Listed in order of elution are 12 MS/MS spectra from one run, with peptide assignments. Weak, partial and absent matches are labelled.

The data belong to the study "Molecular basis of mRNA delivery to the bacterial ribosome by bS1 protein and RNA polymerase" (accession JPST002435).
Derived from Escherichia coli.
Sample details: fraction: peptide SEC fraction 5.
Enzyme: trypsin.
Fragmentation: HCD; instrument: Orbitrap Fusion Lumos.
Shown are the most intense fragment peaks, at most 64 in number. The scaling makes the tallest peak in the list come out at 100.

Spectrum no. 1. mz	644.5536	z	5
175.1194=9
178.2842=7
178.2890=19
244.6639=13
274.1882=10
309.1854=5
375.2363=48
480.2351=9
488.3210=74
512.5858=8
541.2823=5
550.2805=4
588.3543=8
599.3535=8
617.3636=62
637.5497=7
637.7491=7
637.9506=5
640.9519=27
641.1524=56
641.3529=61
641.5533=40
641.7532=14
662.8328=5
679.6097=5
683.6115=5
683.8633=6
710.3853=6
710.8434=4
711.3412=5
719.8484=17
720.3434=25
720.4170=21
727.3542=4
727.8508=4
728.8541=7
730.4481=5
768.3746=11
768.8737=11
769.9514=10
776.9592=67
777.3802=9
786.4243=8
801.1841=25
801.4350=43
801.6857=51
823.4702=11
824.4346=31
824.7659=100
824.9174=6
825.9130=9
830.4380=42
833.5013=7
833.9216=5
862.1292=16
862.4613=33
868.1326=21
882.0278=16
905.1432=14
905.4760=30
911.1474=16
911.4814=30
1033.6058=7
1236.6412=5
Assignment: QPEVKEEKPEFDPILLR(me)PVDDLELTVR - very low, 15%; QPEVKEEKPEFDPILLRPVD(me)DLELTVR - very low, 10%; QPEVKEEKPEFDPILLRPVDD(me)LELTVR - very low, 10%
These differ only in where the modification sits.
Fragment assignments, taking the likeliest candidate: [(175.1194, "y1"), (244.6639, "y4^2"), (274.1882, "y2"), (309.1854, "y5^2"), (375.2363, "y3"), (488.3210, "y4"), (588.3543, "y15^3"), (599.3535, "y5-H2O"), (617.3636, "y5"), (640.9519, "p-H2O^5"), (641.1524, "p-NH3^5"), (641.3529, "p-NH3^5 iso1"), (641.5533, "p-NH3^5 iso2"), (641.7532, "p-NH3^5 iso3"), (662.8328, "b11-NH3^2"), (719.8484, "b12-H2O^2"), (720.3434, "b12-NH3^2"), (720.4170, "y12^2"), (728.8541, "b12^2"), (730.4481, "y6"), (768.3746, "b13-H2O^2"), (768.8737, "b13-NH3^2"), (776.9592, "y13^2"), (777.3802, "b13^2"), (824.9174, "b14-H2O^2"), (830.4380, "b21^3"), (833.5013, "y14^2"), (833.9216, "b14^2"), (868.1326, "b22^3"), (882.0278, "y15^2"), (911.1474, "b23^3"), (911.4814, "b23^3 iso1"), (1236.6412, "b21-NH3^2")]

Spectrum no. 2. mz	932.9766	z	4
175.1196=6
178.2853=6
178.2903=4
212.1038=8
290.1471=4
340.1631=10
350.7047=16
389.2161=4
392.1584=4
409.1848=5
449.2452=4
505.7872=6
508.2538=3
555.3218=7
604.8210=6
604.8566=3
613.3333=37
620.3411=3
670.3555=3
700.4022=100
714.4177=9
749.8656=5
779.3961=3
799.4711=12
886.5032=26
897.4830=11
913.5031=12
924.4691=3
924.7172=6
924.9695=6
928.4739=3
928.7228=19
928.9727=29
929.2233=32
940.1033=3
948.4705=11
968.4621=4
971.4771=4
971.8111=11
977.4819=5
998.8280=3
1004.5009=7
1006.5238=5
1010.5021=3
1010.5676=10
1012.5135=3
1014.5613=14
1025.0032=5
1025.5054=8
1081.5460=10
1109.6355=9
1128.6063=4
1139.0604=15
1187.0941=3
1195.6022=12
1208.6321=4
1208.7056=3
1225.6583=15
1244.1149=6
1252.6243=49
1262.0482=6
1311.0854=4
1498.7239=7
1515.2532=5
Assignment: GVSFE(me)IEHVEKDNPPQDLIDLNPNQSVPTLVDR - very low, 35%; GVSFEIE(me)HVEKDNPPQDLIDLNPNQSVPTLVDR - very low, 35%; GVSFEIEHVE(me)KDNPPQDLIDLNPNQSVPTLVDR - very low, 5%
These differ only in where the modification sits.
Fragment assignments, taking the likeliest candidate: [(175.1196, "y1"), (212.1038, "internal NP"), (290.1471, "y2"), (340.1631, "internal PNQ"), (350.7047, "y6^2"), (389.2161, "y3"), (604.8210, "y11-NH3^2"), (613.3333, "y11^2"), (670.3555, "y12^2"), (700.4022, "y6"), (749.8656, "b13^2"), (799.4711, "y7"), (886.5032, "y8"), (928.4739, "p-H2O^4"), (928.7228, "p-NH3^4"), (928.9727, "p-NH3^4 iso1"), (929.2233, "p-NH3^4 iso2"), (948.4705, "b25^3"), (968.4621, "b17^2"), (977.4819, "b26^3"), (1010.5021, "b27^3"), (1012.5135, "b9"), (1014.5613, "y9"), (1025.0032, "b18^2"), (1025.5054, "b18^2 iso1"), (1081.5460, "b19^2"), (1128.6063, "y10"), (1139.0604, "b20^2"), (1187.0941, "b21-NH3^2"), (1195.6022, "b21^2"), (1208.6321, "y11-NH3"), (1225.6583, "y11"), (1244.1149, "b22-NH3^2"), (1252.6243, "b22^2"), (1498.7239, "b13"), (1515.2532, "b27^2")]

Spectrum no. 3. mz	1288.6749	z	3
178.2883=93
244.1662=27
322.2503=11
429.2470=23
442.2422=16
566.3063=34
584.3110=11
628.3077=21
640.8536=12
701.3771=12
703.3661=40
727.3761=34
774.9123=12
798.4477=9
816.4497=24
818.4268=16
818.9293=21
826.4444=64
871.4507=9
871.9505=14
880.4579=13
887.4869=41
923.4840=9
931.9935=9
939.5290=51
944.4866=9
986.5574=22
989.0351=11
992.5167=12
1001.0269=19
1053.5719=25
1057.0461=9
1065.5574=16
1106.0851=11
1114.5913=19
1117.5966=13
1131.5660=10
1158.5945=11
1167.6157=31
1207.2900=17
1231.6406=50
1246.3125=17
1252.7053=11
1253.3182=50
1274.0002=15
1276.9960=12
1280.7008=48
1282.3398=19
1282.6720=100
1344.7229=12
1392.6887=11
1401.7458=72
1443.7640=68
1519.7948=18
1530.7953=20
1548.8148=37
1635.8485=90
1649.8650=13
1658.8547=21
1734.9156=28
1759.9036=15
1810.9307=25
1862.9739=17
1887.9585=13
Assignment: RDAVGEVVLNNLYSQTQLQVSFGINMVALHHGQPK via the M+1 peak - high, 90%; RDAVGEVVLNNLYSQTQLQ(deam)VSFGINMVALHHGQPK - very low, 5%
A deamidated peptide is hard to tell from a heavier isotope of the unmodified one.
Matched intensity: 80%
Fragment assignments, taking the likeliest candidate: [(244.1662, "y2"), (429.2470, "y4"), (442.2422, "b4"), (566.3063, "y5"), (584.3110, "b11^2"), (628.3077, "b6"), (640.8536, "b12^2"), (701.3771, "y13^2"), (703.3661, "y6"), (727.3761, "b7"), (774.9123, "y14^2"), (798.4477, "a8"), (816.4497, "y7"), (818.4268, "y15^2"), (818.9293, "y15^2 iso1"), (826.4444, "b8"), (871.4507, "b16-H2O^2"), (871.9505, "b16-H2O^2 iso1"), (880.4579, "b16^2"), (887.4869, "y8"), (923.4840, "y17-NH3^2"), (931.9935, "y17^2"), (939.5290, "b9"), (944.4866, "b17^2"), (986.5574, "y9"), (992.5167, "b18-NH3^2"), (1001.0269, "b18^2"), (1053.5719, "b10"), (1106.0851, "b20-NH3^2"), (1114.5913, "b20^2"), (1117.5966, "y10"), (1158.5945, "y21-NH3^2"), (1167.6157, "b11"), (1231.6406, "y11"), (1252.7053, "a12"), (1280.7008, "b12"), (1282.3398, "p-H2O^3"), (1282.6720, "p-NH3^3"), (1344.7229, "y12"), (1401.7458, "y13"), (1443.7640, "b13"), (1530.7953, "b14"), (1548.8148, "y14"), (1635.8485, "y15"), (1658.8547, "b15"), (1734.9156, "y16"), (1759.9036, "b16"), (1862.9739, "y17"), (1887.9585, "b17")]

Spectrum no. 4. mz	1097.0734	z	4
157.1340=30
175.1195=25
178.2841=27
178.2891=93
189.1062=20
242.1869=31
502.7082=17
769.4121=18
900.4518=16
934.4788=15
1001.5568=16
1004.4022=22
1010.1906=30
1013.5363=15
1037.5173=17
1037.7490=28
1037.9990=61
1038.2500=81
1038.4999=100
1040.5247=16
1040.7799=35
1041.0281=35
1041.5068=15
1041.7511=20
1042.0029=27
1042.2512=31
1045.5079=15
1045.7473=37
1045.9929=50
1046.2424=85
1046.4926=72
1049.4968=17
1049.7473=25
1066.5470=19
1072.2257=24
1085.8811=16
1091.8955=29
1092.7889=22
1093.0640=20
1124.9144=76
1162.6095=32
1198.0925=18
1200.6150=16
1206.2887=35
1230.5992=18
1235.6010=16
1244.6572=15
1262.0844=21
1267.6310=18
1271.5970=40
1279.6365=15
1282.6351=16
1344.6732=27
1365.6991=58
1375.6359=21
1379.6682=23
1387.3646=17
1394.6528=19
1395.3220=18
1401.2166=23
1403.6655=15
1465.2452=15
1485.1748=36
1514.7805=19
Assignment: ILQDEGLMISASVVQAPVFYGHAQMVNFEALRPLAAE(me)EAR - very low, 10%; ILQDEGLMISASVVQAPVFYGHAQMVNFEALRPLAAEE(me)AR - very low, 10%; ILQDEGLMISASVVQAPVFYGHAQMVNFE(me)ALRPLAAEEAR - very low, 10%; ILQDEGLMISASVVQAPVFYGHAQMVNFEALR(me)PLAAEEAR - very low, 5%
These differ only in where the modification sits.
Fragment assignments, taking the likeliest candidate: [(175.1195, "y1"), (769.4121, "b7"), (900.4518, "b8"), (934.4788, "y25^3"), (1010.1906, "y27^3"), (1013.5363, "b9"), (1040.5247, "y38^4"), (1040.7799, "y38^4 iso1"), (1041.0281, "y38^4 iso2"), (1072.2257, "y29^3"), (1124.9144, "y31^3"), (1162.6095, "y32^3"), (1206.2887, "y33^3"), (1267.6310, "y22^2"), (1365.6991, "y24^2"), (1401.2166, "y25^2"), (1465.2452, "y26^2"), (1514.7805, "y27^2")]

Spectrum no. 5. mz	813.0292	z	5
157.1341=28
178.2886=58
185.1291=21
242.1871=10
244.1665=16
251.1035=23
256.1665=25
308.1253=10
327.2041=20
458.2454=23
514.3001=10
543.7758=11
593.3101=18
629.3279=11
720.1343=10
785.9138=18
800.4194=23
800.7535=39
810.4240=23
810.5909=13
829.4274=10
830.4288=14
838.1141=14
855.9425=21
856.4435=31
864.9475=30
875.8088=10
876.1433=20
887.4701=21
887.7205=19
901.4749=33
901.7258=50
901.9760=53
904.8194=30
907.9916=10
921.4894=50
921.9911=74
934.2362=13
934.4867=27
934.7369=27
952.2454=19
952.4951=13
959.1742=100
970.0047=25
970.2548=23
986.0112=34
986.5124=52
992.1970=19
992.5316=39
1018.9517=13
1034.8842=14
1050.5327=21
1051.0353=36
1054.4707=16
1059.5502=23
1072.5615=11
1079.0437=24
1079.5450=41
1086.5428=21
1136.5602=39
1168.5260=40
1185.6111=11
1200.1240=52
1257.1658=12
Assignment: ALAAMGPAFQQVYSLLPTLLHYHHPLMPGYLDGNVPK via the M+1 peak - high, 90%
Matched intensity: 36%
Fragment assignments: [(157.1341, "a2"), (185.1291, "b2"), (244.1665, "y2"), (256.1665, "b3"), (327.2041, "b4"), (458.2454, "b5"), (514.3001, "y5"), (629.3279, "y6"), (800.4194, "y21^3"), (800.7535, "y21^3 iso1"), (830.4288, "b9"), (838.1141, "y22^3"), (875.8088, "y23^3"), (876.1433, "y23^3 iso1"), (887.4701, "b24^3"), (904.8194, "y24^3"), (959.1742, "y25^3"), (992.1970, "y26^3"), (992.5316, "y26^3 iso1"), (1034.8842, "y27^3"), (1059.5502, "y10"), (1086.5428, "b11"), (1185.6111, "b12"), (1200.1240, "y21^2")]

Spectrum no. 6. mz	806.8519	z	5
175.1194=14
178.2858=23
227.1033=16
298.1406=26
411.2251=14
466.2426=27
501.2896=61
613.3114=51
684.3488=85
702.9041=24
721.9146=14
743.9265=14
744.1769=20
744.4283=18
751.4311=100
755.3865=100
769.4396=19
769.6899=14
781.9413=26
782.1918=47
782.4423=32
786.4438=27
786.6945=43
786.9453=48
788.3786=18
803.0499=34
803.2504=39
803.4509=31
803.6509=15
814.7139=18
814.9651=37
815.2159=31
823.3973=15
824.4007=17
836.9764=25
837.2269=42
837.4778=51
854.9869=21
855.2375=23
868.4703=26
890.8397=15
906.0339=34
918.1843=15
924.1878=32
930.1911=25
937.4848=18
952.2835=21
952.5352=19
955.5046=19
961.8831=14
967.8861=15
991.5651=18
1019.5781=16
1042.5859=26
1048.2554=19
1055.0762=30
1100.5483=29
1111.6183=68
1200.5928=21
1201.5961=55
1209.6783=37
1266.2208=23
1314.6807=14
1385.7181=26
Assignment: ILEGLKPILAEFKPDVVLVHGDTTTTLATSLAAFYQR via the M+2 peak - high, 90%
Matched intensity: 28%
Fragment assignments: [(175.1194, "y1"), (411.2251, "internal PDVV"), (466.2426, "y3"), (613.3114, "y4"), (684.3488, "y5"), (755.3865, "y6"), (803.0499, "p-NH3^5"), (803.2504, "p-NH3^5 iso1"), (803.4509, "p-NH3^5 iso2"), (803.6509, "p-NH3^5 iso3"), (868.4703, "y7"), (930.1911, "b26^3"), (937.4848, "y8-H2O"), (955.5046, "y8"), (967.8861, "b27^3"), (991.5651, "b28^3")]

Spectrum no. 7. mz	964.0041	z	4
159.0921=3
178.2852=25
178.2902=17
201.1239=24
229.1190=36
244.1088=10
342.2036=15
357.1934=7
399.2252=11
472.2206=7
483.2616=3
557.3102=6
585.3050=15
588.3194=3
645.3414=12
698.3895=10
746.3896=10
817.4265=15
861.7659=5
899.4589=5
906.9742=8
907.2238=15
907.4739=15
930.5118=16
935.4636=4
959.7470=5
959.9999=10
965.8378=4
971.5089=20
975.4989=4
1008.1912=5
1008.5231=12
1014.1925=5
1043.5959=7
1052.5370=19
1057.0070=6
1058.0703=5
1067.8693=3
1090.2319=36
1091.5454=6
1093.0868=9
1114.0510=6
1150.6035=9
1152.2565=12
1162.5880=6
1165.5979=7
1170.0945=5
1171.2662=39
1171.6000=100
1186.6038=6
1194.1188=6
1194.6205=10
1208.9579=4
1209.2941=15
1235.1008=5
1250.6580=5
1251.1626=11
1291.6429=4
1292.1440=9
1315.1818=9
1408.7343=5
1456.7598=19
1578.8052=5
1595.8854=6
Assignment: DLIGWIDQPSVELSN(deam)ALMHHPDINLILATGGPGMVK - moderate, 65%; DLIGWIDQPSVELSNALMHHPDIN(deam)LILATGGPGMVK - very low, 30%
These differ only in where the modification sits.
Fragment assignments, taking the likeliest candidate: [(159.0921, "immonium W"), (201.1239, "a2"), (229.1190, "b2"), (244.1088, "internal GW"), (342.2036, "b3"), (357.1934, "internal IGW"), (399.2252, "b4"), (472.2206, "internal GWID"), (557.3102, "a5"), (585.3050, "b5"), (588.3194, "y6"), (645.3414, "y7"), (698.3895, "b6"), (746.3896, "y8"), (817.4265, "y9"), (861.7659, "b23^3"), (906.9742, "y34^4"), (907.2238, "y34^4 iso1"), (907.4739, "y34^4 iso2"), (930.5118, "y10"), (959.7470, "p-NH3^4"), (959.9999, "p-NH3^4 iso1"), (971.5089, "y28^3"), (1014.1925, "y29^3"), (1043.5959, "y11"), (1052.5370, "y30^3"), (1090.2319, "y31^3"), (1093.0868, "y21^2"), (1150.6035, "y22^2"), (1152.2565, "y32^3"), (1171.2662, "y33^3"), (1171.6000, "y33^3 iso1"), (1194.1188, "y23^2"), (1194.6205, "y23^2 iso1"), (1208.9579, "y34^3"), (1209.2941, "y34^3 iso1"), (1250.6580, "y24^2"), (1251.1626, "y24^2 iso1"), (1292.1440, "b23^2"), (1315.1818, "y25^2"), (1456.7598, "y28^2"), (1595.8854, "y16")]

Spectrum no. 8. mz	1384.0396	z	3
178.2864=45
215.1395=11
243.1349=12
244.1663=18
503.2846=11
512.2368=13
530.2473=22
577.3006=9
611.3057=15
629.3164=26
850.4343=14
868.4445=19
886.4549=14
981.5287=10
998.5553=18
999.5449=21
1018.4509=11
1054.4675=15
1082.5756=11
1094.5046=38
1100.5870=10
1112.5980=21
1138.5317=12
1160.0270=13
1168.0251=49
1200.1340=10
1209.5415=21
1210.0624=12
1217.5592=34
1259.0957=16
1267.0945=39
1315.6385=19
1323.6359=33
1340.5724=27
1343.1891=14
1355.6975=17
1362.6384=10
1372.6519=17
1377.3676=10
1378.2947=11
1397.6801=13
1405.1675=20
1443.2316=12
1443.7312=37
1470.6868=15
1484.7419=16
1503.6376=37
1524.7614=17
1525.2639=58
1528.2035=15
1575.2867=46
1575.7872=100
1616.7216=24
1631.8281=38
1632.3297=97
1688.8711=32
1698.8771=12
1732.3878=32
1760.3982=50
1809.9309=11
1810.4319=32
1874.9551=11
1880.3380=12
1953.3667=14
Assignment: ELASEVGSLLTYEATADLETEKVTIEGWNGPVEIDQIK via the M+2 peak - high, 90%
Matched intensity: 53%
Fragment assignments: [(215.1395, "a2"), (243.1349, "b2"), (503.2846, "y4"), (512.2368, "b5-H2O"), (530.2473, "b5"), (611.3057, "b6-H2O"), (629.3164, "b6"), (868.4445, "b9-H2O"), (886.4549, "b9"), (981.5287, "b10-H2O"), (998.5553, "y9"), (999.5449, "b10"), (1082.5756, "b11-H2O"), (1100.5870, "b11"), (1112.5980, "y10"), (1343.1891, "y24^2"), (1355.6975, "y12"), (1377.3676, "p-H2O^3"), (1443.2316, "y26^2"), (1443.7312, "y26^2 iso1"), (1484.7419, "y13"), (1524.7614, "y27^2"), (1525.2639, "y27^2 iso1"), (1575.2867, "y28^2"), (1575.7872, "b29^2"), (1631.8281, "y29^2"), (1632.3297, "y29^2 iso1"), (1698.8771, "y15"), (1760.3982, "y32^2"), (1809.9309, "y33^2"), (1810.4319, "y33^2 iso1")]

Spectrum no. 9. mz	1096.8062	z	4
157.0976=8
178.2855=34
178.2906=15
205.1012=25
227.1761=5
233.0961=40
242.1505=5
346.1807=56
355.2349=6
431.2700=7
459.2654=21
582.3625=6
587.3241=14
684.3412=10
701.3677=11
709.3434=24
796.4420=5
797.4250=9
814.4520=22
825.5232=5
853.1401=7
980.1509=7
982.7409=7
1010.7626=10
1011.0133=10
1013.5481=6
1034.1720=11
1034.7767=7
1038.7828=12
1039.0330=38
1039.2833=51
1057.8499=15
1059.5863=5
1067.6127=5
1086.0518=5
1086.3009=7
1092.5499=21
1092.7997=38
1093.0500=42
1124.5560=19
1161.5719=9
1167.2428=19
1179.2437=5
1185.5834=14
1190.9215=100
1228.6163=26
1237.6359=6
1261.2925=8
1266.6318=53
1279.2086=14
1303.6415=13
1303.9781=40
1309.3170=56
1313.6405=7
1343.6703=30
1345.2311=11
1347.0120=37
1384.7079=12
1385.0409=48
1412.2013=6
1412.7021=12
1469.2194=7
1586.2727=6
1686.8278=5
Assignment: TMLLQNIAQSIAYNHPDC(cam)VLMVLLIDE(me)RPEEVTEMQR - very low, 10%; TMLLQNIAQSIAYNHPDC(cam)VLMVLLIDERPE(me)EVTEMQR - very low, 10%; TMLLQNIAQSIAYNHPDC(cam)VLMVLLIDERPEE(me)VTEMQR - very low, 10%; TMLLQNIAQSIAYNHPDC(cam)VLMVLLIDERPEEVTE(me)MQR - very low, 10%
These differ only in where the modification sits.
Fragment assignments, taking the likeliest candidate: [(205.1012, "a2"), (227.1761, "internal LL"), (233.0961, "b2"), (242.1505, "internal LQ"), (346.1807, "b3"), (355.2349, "internal LLQ"), (431.2700, "a4"), (459.2654, "b4"), (587.3241, "b5"), (684.3412, "b6-NH3"), (701.3677, "b6"), (709.3434, "y11^2"), (796.4420, "b7-H2O"), (797.4250, "b7-NH3"), (814.4520, "b7"), (1013.5481, "b9"), (1034.1720, "y25^3"), (1038.7828, "y35^4"), (1039.0330, "y35^4 iso1"), (1039.2833, "y35^4 iso2"), (1057.8499, "y26^3"), (1092.5499, "p-NH3^4"), (1092.7997, "p-NH3^4 iso1"), (1093.0500, "p-NH3^4 iso2"), (1124.5560, "y28^3"), (1167.2428, "y29^3"), (1190.9215, "y30^3"), (1228.6163, "y31^3"), (1237.6359, "y20^2"), (1266.6318, "y32^3"), (1309.3170, "y33^3"), (1343.6703, "y22^2"), (1347.0120, "y34^3"), (1384.7079, "y35^3"), (1385.0409, "y35^3 iso1"), (1412.2013, "y23^2"), (1412.7021, "y23^2 iso1"), (1469.2194, "y24^2"), (1586.2727, "y26^2")]

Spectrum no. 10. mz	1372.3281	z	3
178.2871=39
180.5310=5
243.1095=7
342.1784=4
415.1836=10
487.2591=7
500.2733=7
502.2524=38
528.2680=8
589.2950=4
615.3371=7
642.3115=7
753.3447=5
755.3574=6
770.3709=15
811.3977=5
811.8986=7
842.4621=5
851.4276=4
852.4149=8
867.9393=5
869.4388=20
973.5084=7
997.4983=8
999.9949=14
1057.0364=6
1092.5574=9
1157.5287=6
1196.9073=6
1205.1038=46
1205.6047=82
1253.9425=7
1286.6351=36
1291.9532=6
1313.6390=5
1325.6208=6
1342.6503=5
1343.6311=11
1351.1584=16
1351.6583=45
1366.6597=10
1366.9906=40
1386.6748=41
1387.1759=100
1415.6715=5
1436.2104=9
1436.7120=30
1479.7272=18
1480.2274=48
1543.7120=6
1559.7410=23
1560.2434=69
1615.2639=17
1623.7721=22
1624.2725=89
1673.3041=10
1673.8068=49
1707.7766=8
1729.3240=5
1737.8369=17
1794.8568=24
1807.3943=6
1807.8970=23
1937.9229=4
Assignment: IEDGINQVQC(cam)SVAEYPEAITYLLEQYDRVEAEE(me)AR - low, 40%; IEDGINQVQC(cam)SVAEYPEAITYLLEQYDRVEAE(me)EAR - low, 40%
These differ only in where the modification sits.
Fragment assignments, taking the likeliest candidate: [(342.1784, "internal NQV"), (415.1836, "b4"), (487.2591, "y8^2"), (500.2733, "a5"), (528.2680, "b5"), (589.2950, "y5"), (642.3115, "b6"), (753.3447, "b7-NH3"), (770.3709, "b7"), (811.3977, "y13^2"), (811.8986, "y13^2 iso1"), (851.4276, "b8-H2O"), (852.4149, "b8-NH3"), (867.9393, "y14^2"), (869.4388, "b8"), (973.5084, "y8"), (997.4983, "b9"), (999.9949, "y16^2"), (1157.5287, "b10"), (1205.1038, "y20^2"), (1205.6047, "y20^2 iso1"), (1286.6351, "y21^2"), (1325.6208, "b12-H2O"), (1342.6503, "y22-NH3^2"), (1343.6311, "b12"), (1351.1584, "y22^2"), (1351.6583, "y22^2 iso1"), (1366.6597, "p-NH3^3"), (1366.9906, "p-NH3^3 iso1"), (1386.6748, "y23^2"), (1387.1759, "y23^2 iso1"), (1436.2104, "y24^2"), (1436.7120, "y24^2 iso1"), (1479.7272, "y25^2"), (1480.2274, "y25^2 iso1"), (1543.7120, "b14"), (1559.7410, "y26^2"), (1560.2434, "y26^2 iso1"), (1615.2639, "y27-NH3^2"), (1623.7721, "y27^2"), (1673.3041, "y28^2")]

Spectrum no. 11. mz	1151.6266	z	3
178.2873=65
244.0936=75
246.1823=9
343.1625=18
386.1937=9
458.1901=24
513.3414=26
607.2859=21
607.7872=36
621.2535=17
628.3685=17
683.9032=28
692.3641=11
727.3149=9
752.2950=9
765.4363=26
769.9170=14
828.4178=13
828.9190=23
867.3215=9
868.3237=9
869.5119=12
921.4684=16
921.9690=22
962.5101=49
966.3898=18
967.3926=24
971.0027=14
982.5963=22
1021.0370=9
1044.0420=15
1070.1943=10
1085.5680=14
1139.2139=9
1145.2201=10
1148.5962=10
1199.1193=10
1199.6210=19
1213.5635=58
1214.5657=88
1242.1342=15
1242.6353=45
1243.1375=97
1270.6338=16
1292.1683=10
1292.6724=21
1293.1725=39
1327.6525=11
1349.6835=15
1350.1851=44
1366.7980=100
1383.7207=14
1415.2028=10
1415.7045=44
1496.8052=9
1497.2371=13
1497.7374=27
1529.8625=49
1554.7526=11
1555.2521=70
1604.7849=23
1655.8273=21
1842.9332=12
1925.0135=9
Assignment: E(me)ELPQFNSPTILLAENIYPSTVLQLDPAVVK - very low, 20%; EE(me)LPQFNSPTILLAENIYPSTVLQLDPAVVK - very low, 20%
These differ only in where the modification sits.
Fragment assignments, taking the likeliest candidate: [(246.1823, "y2"), (386.1937, "b3"), (513.3414, "y5"), (628.3685, "y6"), (683.9032, "y13^2"), (765.4363, "y14^2"), (869.5119, "y8"), (982.5963, "y9"), (1242.6353, "a11"), (1270.6338, "b11"), (1366.7980, "y13"), (1383.7207, "b12"), (1496.8052, "b13"), (1529.8625, "y14")]

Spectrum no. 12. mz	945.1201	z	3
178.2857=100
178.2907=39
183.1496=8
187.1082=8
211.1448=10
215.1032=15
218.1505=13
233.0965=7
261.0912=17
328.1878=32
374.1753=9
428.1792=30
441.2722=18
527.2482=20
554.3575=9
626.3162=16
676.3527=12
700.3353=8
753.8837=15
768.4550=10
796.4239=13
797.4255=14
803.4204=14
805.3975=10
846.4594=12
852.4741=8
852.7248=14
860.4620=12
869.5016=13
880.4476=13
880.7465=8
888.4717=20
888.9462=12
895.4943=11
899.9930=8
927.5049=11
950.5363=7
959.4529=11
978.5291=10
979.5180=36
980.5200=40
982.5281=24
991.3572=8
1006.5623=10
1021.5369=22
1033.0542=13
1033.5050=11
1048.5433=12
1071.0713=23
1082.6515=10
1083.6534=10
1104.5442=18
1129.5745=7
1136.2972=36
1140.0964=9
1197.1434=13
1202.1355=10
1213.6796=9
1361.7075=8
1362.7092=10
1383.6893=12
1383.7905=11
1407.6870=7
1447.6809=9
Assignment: unknown